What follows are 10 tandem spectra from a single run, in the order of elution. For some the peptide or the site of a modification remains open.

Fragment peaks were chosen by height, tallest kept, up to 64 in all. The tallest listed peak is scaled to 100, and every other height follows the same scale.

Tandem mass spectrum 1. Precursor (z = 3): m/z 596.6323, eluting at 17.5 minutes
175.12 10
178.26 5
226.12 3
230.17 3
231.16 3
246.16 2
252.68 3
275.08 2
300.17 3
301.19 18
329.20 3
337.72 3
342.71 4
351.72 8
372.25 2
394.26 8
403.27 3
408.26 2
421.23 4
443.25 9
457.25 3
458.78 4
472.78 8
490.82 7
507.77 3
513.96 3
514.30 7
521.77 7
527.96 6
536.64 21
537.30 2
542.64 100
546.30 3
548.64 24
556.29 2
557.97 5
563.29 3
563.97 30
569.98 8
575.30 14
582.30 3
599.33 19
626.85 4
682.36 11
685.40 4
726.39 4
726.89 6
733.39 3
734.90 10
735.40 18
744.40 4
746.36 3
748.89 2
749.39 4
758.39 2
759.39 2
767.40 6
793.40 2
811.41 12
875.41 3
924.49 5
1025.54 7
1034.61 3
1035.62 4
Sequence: [+304.2071]-RAS[+79.9663]TIEM[+15.9949]PQQAR [fairly confident, 95%]
PTMs: a TMTpro tag on the N-terminus, phosphorylation on S3 and oxidation on M7 | Chemical formula: C64[13C]7H124N21[15N]2O26PS | Intensity explained: 36% | Residues whose order the peaks leave open: A2-I5, P8-Q10
Peak annotations:
175.12 10 y1
178.26 5 ?
226.12 3 ?
230.17 3 ?
231.16 3 b1^2+
246.16 2 y2
252.68 3 ?
275.08 2 ?
300.17 3 y5^2+
301.19 18 b3-H3PO4^2+
329.20 3 ?
337.72 3 ?
342.71 4 ?
351.72 8 b4-H3PO4^2+
372.25 2 ?
394.26 8 ?
403.27 3 ?
408.26 2 b5-H3PO4^2+
421.23 4 ?
443.25 9 ?
457.25 3 b5^2+
458.78 4 ?
472.78 8 b6-H3PO4^2+
490.82 7 ?
507.77 3 ?
513.96 3 ?
514.30 7 ?
521.77 7 b6^2+
527.96 6 ?
536.64 21 ?
537.30 2 ?
542.64 100 ?
546.30 3 b7-H3PO4^2+
548.64 24 ?
556.29 2 ?
557.97 5 ?
563.29 3 ?
563.97 30 prec-H3PO4^3+
569.98 8 ?
575.30 14 prec-CH4SO^3+
582.30 3 y5-NH3
599.33 19 y5
626.85 4 ?
682.36 11 y6-CH4SO
685.40 4 ?
726.39 4 ?
726.89 6 ?
733.39 3 ?
734.90 10 ?
735.40 18 ?
744.40 4 ?
746.36 3 y6
748.89 2 ?
749.39 4 ?
758.39 2 b11-H3PO4^2+
759.39 2 ?
767.40 6 ?
793.40 2 ?
811.41 12 y7-CH4SO
875.41 3 y7
924.49 5 y8-CH4SO
1025.54 7 y9-CH4SO
1034.61 3 ?
1035.62 4 ?

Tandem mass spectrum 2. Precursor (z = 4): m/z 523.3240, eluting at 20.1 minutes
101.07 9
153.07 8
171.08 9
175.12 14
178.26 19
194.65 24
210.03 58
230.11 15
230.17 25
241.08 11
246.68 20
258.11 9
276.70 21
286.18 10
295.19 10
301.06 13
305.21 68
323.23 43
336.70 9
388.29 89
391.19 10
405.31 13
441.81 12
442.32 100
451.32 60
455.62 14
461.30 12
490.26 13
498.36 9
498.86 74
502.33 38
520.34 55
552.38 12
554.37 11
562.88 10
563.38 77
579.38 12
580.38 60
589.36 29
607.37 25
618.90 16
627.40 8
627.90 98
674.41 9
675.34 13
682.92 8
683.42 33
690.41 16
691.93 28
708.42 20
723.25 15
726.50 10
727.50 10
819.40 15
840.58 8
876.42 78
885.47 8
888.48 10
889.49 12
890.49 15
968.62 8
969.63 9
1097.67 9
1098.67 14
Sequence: K[+304.2071]SSTQEEIK[+304.2071]K[+304.2071] [confident, 99%]
PTMs: a TMTpro tag on K1, a TMTpro tag on K9 and a TMTpro tag on K10 | Chemical formula: C73[13C]21H163N17[15N]6O28 | Intensity explained: 52% | Residues whose order the peaks leave open: K1-S2
Peak annotations:
101.07 9 Q immonium
153.07 8 ?
171.08 9 ?
175.12 14 ?
178.26 19 ?
194.65 24 ?
210.03 58 ?
230.11 15 int(TQ)
230.17 25 ?
241.08 11 ?
246.68 20 ?
258.11 9 int(QE)
276.70 21 ?
286.18 10 ?
295.19 10 b3-H2O^2+
301.06 13 ?
305.21 68 tag ion
323.23 43 ?
336.70 9 ?
388.29 89 ?
391.19 10 ?
405.31 13 a1
441.81 12 ?
442.32 100 y2^2+
451.32 60 y1
455.62 14 ?
461.30 12 ?
490.26 13 ?
498.36 9 ?
498.86 74 y3^2+
502.33 38 b2-H2O
520.34 55 b2
552.38 12 ?
554.37 11 y4-H2O^2+
562.88 10 ?
563.38 77 y4^2+
579.38 12 a3
580.38 60 ?
589.36 29 b3-H2O
607.37 25 b3
618.90 16 y5-H2O^2+
627.40 8 ?
627.90 98 y5^2+
674.41 9 ?
675.34 13 ?
682.92 8 y6-H2O^2+
683.42 33 y6-NH3^2+
690.41 16 b4-H2O
691.93 28 y6^2+
708.42 20 b4
723.25 15 ?
726.50 10 ?
727.50 10 ?
819.40 15 ?
840.58 8 ?
876.42 78 ?
885.47 8 ?
888.48 10 ?
889.49 12 ?
890.49 15 ?
968.62 8 ?
969.63 9 ?
1097.67 9 ?
1098.67 14 ?

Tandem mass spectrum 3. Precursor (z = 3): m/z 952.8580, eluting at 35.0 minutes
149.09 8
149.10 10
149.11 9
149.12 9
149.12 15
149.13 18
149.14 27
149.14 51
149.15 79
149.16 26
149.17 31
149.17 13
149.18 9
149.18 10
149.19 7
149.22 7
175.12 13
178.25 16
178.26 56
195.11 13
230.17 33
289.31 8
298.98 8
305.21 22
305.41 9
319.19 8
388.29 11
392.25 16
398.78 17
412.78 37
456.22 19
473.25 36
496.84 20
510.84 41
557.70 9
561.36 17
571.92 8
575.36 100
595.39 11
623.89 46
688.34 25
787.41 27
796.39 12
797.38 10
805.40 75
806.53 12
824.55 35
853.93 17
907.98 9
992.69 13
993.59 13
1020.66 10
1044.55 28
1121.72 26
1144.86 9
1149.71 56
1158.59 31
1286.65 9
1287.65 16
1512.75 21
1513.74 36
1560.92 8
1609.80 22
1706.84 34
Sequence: [+304.2071]-SK[+304.2071]PVEPPPEQNGSIVSQPNSR picked at isotope +1 [confident, 99%]
PTMs: a TMTpro tag on the N-terminus and a TMTpro tag on K2 | Chemical formula: C111[13C]14H205N31[15N]4O40 | Intensity explained: 57% | Residues whose order the peaks leave open: P3-V4, P8-E9, G12-I14, S16-Q17, P18-S20
Peak annotations:
149.09 8 ?
149.10 10 ?
149.11 9 ?
149.12 9 ?
149.12 15 ?
149.13 18 ?
149.14 27 ?
149.14 51 ?
149.15 79 ?
149.16 26 ?
149.17 31 ?
149.17 13 ?
149.18 9 ?
149.18 10 ?
149.19 7 ?
149.22 7 ?
175.12 13 y1
178.25 16 ?
178.26 56 ?
195.11 13 int(PP)
230.17 33 ?
289.31 8 ?
298.98 8 ?
305.21 22 tag ion
305.41 9 ?
319.19 8 ?
388.29 11 ?
392.25 16 b1
398.78 17 ?
412.78 37 b2^2+
456.22 19 y4-NH3
473.25 36 y4
496.84 20 ?
510.84 41 b4^2+
557.70 9 ?
561.36 17 ?
571.92 8 ?
575.36 100 b5^2+
595.39 11 ?
623.89 46 b6^2+
688.34 25 y6
787.41 27 y7
796.39 12 y15-H2O^2+
797.38 10 ?
805.40 75 y15^2+
806.53 12 b2-H2O
824.55 35 b2
853.93 17 y16^2+
907.98 9 ?
992.69 13 ?
993.59 13 ?
1020.66 10 b4
1044.55 28 y10
1121.72 26 a5
1144.86 9 ?
1149.71 56 b5
1158.59 31 y11
1286.65 9 y12
1287.65 16 y12 isotope
1512.75 21 y14
1513.74 36 y14 isotope
1560.92 8 ?
1609.80 22 y15
1706.84 34 y16

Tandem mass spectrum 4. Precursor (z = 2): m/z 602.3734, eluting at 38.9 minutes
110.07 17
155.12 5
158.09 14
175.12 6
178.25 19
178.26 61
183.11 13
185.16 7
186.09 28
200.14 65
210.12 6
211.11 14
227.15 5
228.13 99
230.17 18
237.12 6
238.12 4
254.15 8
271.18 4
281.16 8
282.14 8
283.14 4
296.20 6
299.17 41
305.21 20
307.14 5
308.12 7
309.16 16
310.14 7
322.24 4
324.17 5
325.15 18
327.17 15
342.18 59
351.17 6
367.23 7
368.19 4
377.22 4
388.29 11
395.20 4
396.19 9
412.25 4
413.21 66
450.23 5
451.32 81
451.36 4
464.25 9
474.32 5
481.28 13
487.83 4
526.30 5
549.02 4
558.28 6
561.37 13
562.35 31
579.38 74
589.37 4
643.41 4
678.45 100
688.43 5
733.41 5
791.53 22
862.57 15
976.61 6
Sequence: NLNAIVQK[+304.2071] [confident, 99%]
PTMs: a TMTpro tag on K8 | Chemical formula: C47[13C]7H95N13[15N]2O15 | Intensity explained: 70% | Residues whose order the peaks leave open: N1-L2
Peak annotations:
110.07 17 ?
155.12 5 ?
158.09 14 int(NA-CO)
175.12 6 ?
178.25 19 ?
178.26 61 ?
183.11 13 ?
185.16 7 ?
186.09 28 int(NA)
200.14 65 a2
210.12 6 b2-H2O
211.11 14 b2-NH3
227.15 5 ?
228.13 99 b2
230.17 18 ?
237.12 6 ?
238.12 4 ?
254.15 8 ?
271.18 4 ?
281.16 8 ?
282.14 8 ?
283.14 4 ?
296.20 6 ?
299.17 41 int(LNA)
305.21 20 tag ion
307.14 5 ?
308.12 7 ?
309.16 16 ?
310.14 7 ?
322.24 4 ?
324.17 5 b3-H2O
325.15 18 b3-NH3
327.17 15 ?
342.18 59 b3
351.17 6 ?
367.23 7 ?
368.19 4 ?
377.22 4 ?
388.29 11 ?
395.20 4 b4-H2O
396.19 9 b4-NH3
412.25 4 int(LNAI)
413.21 66 b4
450.23 5 ?
451.32 81 y1
451.36 4 ?
464.25 9 ?
474.32 5 ?
481.28 13 ?
487.83 4 ?
526.30 5 b5
549.02 4 ?
558.28 6 ?
561.37 13 y2-H2O
562.35 31 y2-NH3
579.38 74 y2
589.37 4 ?
643.41 4 ?
678.45 100 y3
688.43 5 ?
733.41 5 ?
791.53 22 y4
862.57 15 y5
976.61 6 y6

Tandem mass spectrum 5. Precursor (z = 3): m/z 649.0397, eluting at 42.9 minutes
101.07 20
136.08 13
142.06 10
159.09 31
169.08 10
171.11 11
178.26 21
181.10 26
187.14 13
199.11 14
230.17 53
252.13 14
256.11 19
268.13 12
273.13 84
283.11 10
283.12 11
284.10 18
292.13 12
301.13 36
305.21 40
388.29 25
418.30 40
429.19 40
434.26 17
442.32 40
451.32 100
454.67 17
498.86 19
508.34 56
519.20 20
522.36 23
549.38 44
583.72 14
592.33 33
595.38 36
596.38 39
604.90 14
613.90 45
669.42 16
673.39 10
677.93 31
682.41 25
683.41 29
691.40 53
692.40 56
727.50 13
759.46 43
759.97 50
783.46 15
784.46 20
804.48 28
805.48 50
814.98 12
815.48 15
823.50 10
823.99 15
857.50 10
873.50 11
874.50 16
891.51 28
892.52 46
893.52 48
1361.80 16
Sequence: [+304.2071]-EASVLSPTATSSGK[+304.2071] picked at isotope +2 [confident, 99%]
PTMs: a TMTpro tag on the N-terminus and a TMTpro tag on K14 | Chemical formula: C71[13C]14H145N17[15N]4O29 | Intensity explained: 43% | Residues whose order the peaks leave open: A2-S3, P7-A9
Peak annotations:
101.07 20 ?
136.08 13 ?
142.06 10 ?
159.09 31 ?
169.08 10 ?
171.11 11 ?
178.26 21 ?
181.10 26 ?
187.14 13 ?
199.11 14 ?
230.17 53 ?
252.13 14 ?
256.11 19 ?
268.13 12 ?
273.13 84 ?
283.11 10 ?
283.12 11 ?
284.10 18 ?
292.13 12 ?
301.13 36 ?
305.21 40 tag ion
388.29 25 ?
418.30 40 ?
429.19 40 ?
434.26 17 b1
442.32 40 ?
451.32 100 y1
454.67 17 ?
498.86 19 ?
508.34 56 y2
519.20 20 ?
522.36 23 ?
549.38 44 ?
583.72 14 ?
592.33 33 b3
595.38 36 y3
596.38 39 y3 isotope
604.90 14 ?
613.90 45 ?
669.42 16 ?
673.39 10 b4-H2O
677.93 31 ?
682.41 25 y4
683.41 29 y4 isotope
691.40 53 b4
692.40 56 b4 isotope
727.50 13 ?
759.46 43 ?
759.97 50 ?
783.46 15 y5
784.46 20 y5 isotope
804.48 28 b5
805.48 50 b5 isotope
814.98 12 ?
815.48 15 ?
823.50 10 ?
823.99 15 ?
857.50 10 ?
873.50 11 b6-H2O
874.50 16 b6-H2O isotope
891.51 28 b6
892.52 46 b6 isotope
893.52 48 b6 2nd isotope
1361.80 16 ?

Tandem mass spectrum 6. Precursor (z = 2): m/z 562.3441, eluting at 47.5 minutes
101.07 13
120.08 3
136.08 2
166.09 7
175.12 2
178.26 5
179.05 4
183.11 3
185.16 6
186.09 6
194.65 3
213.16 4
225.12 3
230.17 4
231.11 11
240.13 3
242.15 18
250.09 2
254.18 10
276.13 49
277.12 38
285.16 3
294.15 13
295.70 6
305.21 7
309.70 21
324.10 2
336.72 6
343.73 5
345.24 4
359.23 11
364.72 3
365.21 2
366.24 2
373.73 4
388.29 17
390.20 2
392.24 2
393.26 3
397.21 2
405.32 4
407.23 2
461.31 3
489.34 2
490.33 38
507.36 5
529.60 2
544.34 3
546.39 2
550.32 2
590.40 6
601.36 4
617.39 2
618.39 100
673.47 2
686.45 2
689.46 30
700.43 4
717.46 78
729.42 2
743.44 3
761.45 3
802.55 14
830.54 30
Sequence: K[+304.2071]GQVIQF [tentative, 60%]
Peak annotations:
101.07 13 Q immonium
120.08 3 F immonium
136.08 2 ?
166.09 7 y1
175.12 2 ?
178.26 5 ?
179.05 4 ?
183.11 3 ?
185.16 6 int(VI-CO)
186.09 6 int(GQ)
194.65 3 ?
213.16 4 int(VI)
225.12 3 ?
230.17 4 ?
231.11 11 ?
240.13 3 ?
242.15 18 int(IQ)
250.09 2 ?
254.18 10 ?
276.13 49 y2-H2O
277.12 38 y2-NH3
285.16 3 int(GQV)
294.15 13 y2
295.70 6 ?
305.21 7 tag ion
309.70 21 ?
324.10 2 ?
336.72 6 ?
343.73 5 ?
345.24 4 ?
359.23 11 b4^2+
364.72 3 ?
365.21 2 ?
366.24 2 ?
373.73 4 ?
388.29 17 ?
390.20 2 y3-NH3
392.24 2 ?
393.26 3 ?
397.21 2 ?
405.32 4 a1
407.23 2 y3
461.31 3 ?
489.34 2 ?
490.33 38 b2
507.36 5 ?
529.60 2 ?
544.34 3 ?
546.39 2 ?
550.32 2 ?
590.40 6 a3
601.36 4 b3-NH3
617.39 2 ?
618.39 100 b3
673.47 2 ?
686.45 2 ?
689.46 30 a4
700.43 4 b4-NH3
717.46 78 b4
729.42 2 ?
743.44 3 ?
761.45 3 ?
802.55 14 a5
830.54 30 b5

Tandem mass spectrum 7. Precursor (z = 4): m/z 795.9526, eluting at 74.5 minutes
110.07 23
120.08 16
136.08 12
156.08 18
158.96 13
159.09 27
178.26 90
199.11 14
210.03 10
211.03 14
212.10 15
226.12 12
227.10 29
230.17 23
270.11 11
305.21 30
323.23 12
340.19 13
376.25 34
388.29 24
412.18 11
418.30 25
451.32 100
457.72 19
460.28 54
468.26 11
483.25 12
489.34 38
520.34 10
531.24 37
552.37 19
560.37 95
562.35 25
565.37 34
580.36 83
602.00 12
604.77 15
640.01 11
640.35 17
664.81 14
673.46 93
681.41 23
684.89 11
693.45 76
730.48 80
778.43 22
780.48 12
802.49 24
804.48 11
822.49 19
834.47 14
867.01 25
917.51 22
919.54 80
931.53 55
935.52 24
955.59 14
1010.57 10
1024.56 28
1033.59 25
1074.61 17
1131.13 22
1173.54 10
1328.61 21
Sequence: [+304.2071]-ALAIGPQESK[+304.2071]EEWVNPELEK[+304.2071] picked at isotope +1 [confident, 99%]
PTMs: a TMTpro tag on the N-terminus, a TMTpro tag on K10 and a TMTpro tag on K20 | Chemical formula: C125[13C]21H234N28[15N]6O43 | Intensity explained: 65% | Residues whose order the peaks leave open: P6-Q7, E8-K10
Peak annotations:
110.07 23 ?
120.08 16 ?
136.08 12 ?
156.08 18 ?
158.96 13 ?
159.09 27 W immonium
178.26 90 ?
199.11 14 int(PE-CO)
210.03 10 ?
211.03 14 ?
212.10 15 int(NP)
226.12 12 int(PQ)
227.10 29 int(PE)
230.17 23 ?
270.11 11 ?
305.21 30 tag ion
323.23 12 ?
340.19 13 int(PEL)
376.25 34 b1
388.29 24 ?
412.18 11 int(GPQE)
418.30 25 ?
451.32 100 y1
457.72 19 ?
460.28 54 y5^2+
468.26 11 ?
483.25 12 ?
489.34 38 b2
520.34 10 int(SK[+304.2071])
531.24 37 ?
552.37 19 ?
560.37 95 b3
562.35 25 y2-H2O
565.37 34 ?
580.36 83 y2
602.00 12 ?
604.77 15 ?
640.01 11 ?
640.35 17 ?
664.81 14 ?
673.46 93 b4
681.41 23 ?
684.89 11 ?
693.45 76 y3
730.48 80 b5
778.43 22 int(ESK[+304.2071]E)
780.48 12 ?
802.49 24 b10^2+
804.48 11 y4-H2O
822.49 19 y4
834.47 14 ?
867.01 25 b11^2+
917.51 22 ?
919.54 80 y5
931.53 55 b12^2+
935.52 24 y19^3+
955.59 14 b7
1010.57 10 ?
1024.56 28 b13^2+
1033.59 25 y6
1074.61 17 ?
1131.13 22 b15^2+
1173.54 10 ?
1328.61 21 ?

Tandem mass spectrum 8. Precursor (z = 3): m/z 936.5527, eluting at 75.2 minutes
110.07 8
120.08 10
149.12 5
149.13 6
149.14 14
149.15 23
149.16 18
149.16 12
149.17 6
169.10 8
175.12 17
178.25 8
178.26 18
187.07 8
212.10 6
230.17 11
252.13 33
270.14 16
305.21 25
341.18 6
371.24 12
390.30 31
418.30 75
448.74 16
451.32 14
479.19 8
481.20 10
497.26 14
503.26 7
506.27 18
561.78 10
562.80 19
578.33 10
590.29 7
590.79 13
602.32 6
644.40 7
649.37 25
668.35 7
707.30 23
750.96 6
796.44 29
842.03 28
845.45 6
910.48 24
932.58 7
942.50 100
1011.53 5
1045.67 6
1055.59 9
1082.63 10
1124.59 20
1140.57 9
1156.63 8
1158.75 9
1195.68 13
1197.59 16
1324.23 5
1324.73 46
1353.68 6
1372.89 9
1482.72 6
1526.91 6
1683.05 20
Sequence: [+304.2071]-IPEHDLDPNVTIILK[+304.2071]EPVR picked at isotope +1 [confident, 99%]
PTMs: a TMTpro tag on the N-terminus and a TMTpro tag on K15 | Chemical formula: C115[13C]14H214N28[15N]4O36 | Intensity explained: 36% | Residues whose order the peaks leave open: P2-E3, H4-D5, L6-D7, P8-N9, T11-I12, K15-E16, P17-V18
Peak annotations:
110.07 8 H immonium
120.08 10 ?
149.12 5 ?
149.13 6 ?
149.14 14 ?
149.15 23 ?
149.16 18 ?
149.16 12 ?
149.17 6 ?
169.10 8 ?
175.12 17 y1
178.25 8 ?
178.26 18 ?
187.07 8 ?
212.10 6 ?
230.17 11 ?
252.13 33 ?
270.14 16 ?
305.21 25 tag ion
341.18 6 ?
371.24 12 y3
390.30 31 a1
418.30 75 b1
448.74 16 b5^2+
451.32 14 ?
479.19 8 int(PEHD)
481.20 10 int(HDLD)
497.26 14 ?
503.26 7 ?
506.27 18 ?
561.78 10 ?
562.80 19 b7^2+
578.33 10 ?
590.29 7 ?
590.79 13 ?
602.32 6 b8-H2O^2+
644.40 7 b3
649.37 25 ?
668.35 7 b9^2+
707.30 23 int(PEHDLD)
750.96 6 ?
796.44 29 ?
842.03 28 y12^2+
845.45 6 ?
910.48 24 ?
932.58 7 y5
942.50 100 ?
1011.53 5 ?
1045.67 6 y6
1055.59 9 ?
1082.63 10 ?
1124.59 20 b7
1140.57 9 ?
1156.63 8 ?
1158.75 9 y7
1195.68 13 ?
1197.59 16 ?
1324.23 5 ?
1324.73 46 ?
1353.68 6 ?
1372.89 9 y9
1482.72 6 ?
1526.91 6 ?
1683.05 20 y12

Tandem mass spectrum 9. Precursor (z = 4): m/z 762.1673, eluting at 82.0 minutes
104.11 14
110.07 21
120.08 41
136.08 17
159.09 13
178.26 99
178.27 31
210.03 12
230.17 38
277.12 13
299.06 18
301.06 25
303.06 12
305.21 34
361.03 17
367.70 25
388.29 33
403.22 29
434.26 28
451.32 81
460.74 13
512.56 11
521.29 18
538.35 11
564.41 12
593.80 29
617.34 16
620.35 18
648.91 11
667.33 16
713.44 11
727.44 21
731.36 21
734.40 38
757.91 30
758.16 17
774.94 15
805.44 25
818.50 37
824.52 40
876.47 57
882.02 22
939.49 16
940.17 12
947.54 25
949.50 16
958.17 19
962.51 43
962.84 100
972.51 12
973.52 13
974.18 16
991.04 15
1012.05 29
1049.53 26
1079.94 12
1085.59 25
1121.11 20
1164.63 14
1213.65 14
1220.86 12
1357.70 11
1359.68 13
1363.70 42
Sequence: [+304.2071]-ESVNAAFEMTLTEGNK[+304.2071]LEK[+304.2071] with a sodium ion in place of a proton (+21.982 Da) (unlocalised) [fairly confident, 90%]
Peak annotations:
104.11 14 ?
110.07 21 ?
120.08 41 F immonium
136.08 17 ?
159.09 13 ?
178.26 99 ?
178.27 31 ?
210.03 12 ?
230.17 38 ?
277.12 13 ?
299.06 18 ?
301.06 25 ?
303.06 12 ?
305.21 34 tag ion
361.03 17 ?
367.70 25 ?
388.29 33 ?
403.22 29 ?
434.26 28 b1
451.32 81 y1
460.74 13 ?
512.56 11 ?
521.29 18 b2
538.35 11 ?
564.41 12 ?
593.80 29 ?
617.34 16 ?
620.35 18 b3
648.91 11 y6^2+
667.33 16 ?
713.44 11 ?
727.44 21 ?
731.36 21 ?
734.40 38 b4
757.91 30 prec-NH3^4+
758.16 17 prec-NH3^4+ isotope
774.94 15 y8^2+
805.44 25 b5
818.50 37 ?
824.52 40 ?
876.47 57 b6
882.02 22 y10^2+
939.49 16 ?
940.17 12 ?
947.54 25 y11^2+
949.50 16 ?
958.17 19 ?
962.51 43 ?
962.84 100 ?
972.51 12 ?
973.52 13 ?
974.18 16 ?
991.04 15 ?
1012.05 29 y12^2+
1049.53 26 ?
1079.94 12 ?
1085.59 25 y13^2+
1121.11 20 y14^2+
1164.63 14 ?
1213.65 14 y16^2+
1220.86 12 ?
1357.70 11 ?
1359.68 13 ?
1363.70 42 ?

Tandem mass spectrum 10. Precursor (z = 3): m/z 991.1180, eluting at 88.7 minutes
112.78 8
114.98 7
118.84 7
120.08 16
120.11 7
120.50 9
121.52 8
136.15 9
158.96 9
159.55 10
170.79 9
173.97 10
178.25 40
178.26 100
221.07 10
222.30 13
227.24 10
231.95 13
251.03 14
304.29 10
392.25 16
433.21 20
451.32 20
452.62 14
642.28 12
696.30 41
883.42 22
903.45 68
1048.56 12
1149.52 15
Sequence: [+304.2071]-SC[+57.0215]TTESC[+57.0215]NFVLAM[+15.9949]MDPTTTAEQR picked at isotope +1 [tentative, 55%]
Peak annotations:
112.78 8 ?
114.98 7 ?
118.84 7 ?
120.08 16 F immonium
120.11 7 ?
120.50 9 ?
121.52 8 ?
136.15 9 ?
158.96 9 ?
159.55 10 ?
170.79 9 ?
173.97 10 ?
178.25 40 ?
178.26 100 ?
221.07 10 ?
222.30 13 ?
227.24 10 ?
231.95 13 ?
251.03 14 ?
304.29 10 ?
392.25 16 b1
433.21 20 ?
451.32 20 ?
452.62 14 ?
642.28 12 ?
696.30 41 ?
883.42 22 b5
903.45 68 y8
1048.56 12 ?
1149.52 15 y10

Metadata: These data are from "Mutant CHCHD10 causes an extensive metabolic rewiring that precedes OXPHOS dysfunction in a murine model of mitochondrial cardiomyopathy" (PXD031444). The specimen is from Mus musculus. Recorded for this sample: material: heart. Peptides were produced with trypsin as the protease. The spectra come from Orbitrap Fusion Lumos, and fragmentation was by HCD.